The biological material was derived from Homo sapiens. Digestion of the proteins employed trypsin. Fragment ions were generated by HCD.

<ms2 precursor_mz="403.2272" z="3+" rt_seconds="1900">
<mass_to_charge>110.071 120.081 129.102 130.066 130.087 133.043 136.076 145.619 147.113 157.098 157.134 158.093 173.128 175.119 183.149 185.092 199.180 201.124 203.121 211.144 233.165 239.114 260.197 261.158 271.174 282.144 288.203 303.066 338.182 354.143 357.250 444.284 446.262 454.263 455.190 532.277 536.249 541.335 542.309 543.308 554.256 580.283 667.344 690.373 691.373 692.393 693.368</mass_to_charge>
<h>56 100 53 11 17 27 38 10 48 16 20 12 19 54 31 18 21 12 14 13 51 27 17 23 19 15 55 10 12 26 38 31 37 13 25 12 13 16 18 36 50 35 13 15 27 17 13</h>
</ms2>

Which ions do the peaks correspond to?
H immonium (110.071) | y1-H2O (129.102) | y1-NH3 (130.087) | y1 (147.113) | a2 (173.128) | b2 (201.124) | y2 (260.197) | y5^2 (271.174) | internal PSP (282.144) | b3 (338.182) | internal HTD (354.143) | y3 (357.250) | y4 (444.284) | internal THTD (455.190) | b5-H2O (536.249) | y5 (541.335) | b5 (554.256) | b6 (667.344)

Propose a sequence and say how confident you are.
- VTHTDLPSPLK (99%)